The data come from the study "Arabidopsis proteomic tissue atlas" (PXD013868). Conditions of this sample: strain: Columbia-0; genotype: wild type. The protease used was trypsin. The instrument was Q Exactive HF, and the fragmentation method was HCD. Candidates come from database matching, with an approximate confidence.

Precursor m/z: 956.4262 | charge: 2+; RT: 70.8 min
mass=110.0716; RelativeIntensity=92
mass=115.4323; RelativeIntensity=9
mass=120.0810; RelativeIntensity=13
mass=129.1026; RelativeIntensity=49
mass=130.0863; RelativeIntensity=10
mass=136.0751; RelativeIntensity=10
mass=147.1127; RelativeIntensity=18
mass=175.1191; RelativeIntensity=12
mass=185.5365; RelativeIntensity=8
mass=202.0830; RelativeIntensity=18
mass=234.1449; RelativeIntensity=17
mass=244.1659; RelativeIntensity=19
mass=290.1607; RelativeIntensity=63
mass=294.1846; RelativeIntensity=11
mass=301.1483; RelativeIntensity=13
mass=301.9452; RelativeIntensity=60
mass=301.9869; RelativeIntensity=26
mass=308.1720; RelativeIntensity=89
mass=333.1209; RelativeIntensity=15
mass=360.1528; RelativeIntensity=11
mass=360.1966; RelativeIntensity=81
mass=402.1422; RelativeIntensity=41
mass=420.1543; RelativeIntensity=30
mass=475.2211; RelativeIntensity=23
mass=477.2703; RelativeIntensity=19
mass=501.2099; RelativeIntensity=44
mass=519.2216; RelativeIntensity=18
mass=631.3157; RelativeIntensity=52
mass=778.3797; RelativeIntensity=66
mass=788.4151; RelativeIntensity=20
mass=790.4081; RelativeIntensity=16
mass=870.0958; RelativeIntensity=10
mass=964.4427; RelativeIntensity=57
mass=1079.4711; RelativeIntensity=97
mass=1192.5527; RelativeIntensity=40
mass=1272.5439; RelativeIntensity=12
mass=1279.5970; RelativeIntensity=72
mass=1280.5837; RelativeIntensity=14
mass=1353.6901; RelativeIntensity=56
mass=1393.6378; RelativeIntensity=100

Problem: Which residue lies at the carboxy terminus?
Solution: Residue: arginine (R).

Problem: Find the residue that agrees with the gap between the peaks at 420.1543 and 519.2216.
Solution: The difference is 99.0673, which corresponds to valine (V), residue mass 99.0684.

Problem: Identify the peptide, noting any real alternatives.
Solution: MSNSVNSLDGEFGVDGQR 99%

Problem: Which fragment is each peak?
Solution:
F immonium 120.08
y1 175.12
int SN 202.08
int NSV 301.15
b3 333.12
y3 360.20
b4-H2O 402.14
b4 420.15
y4 475.22
b5-H2O 501.21
b5 519.22
y6 631.32
y7 778.38
y9 964.44
y10 1079.47
y11 1192.55
y12 1279.60
y13 1393.64

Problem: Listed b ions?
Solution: b3, b4 and b5.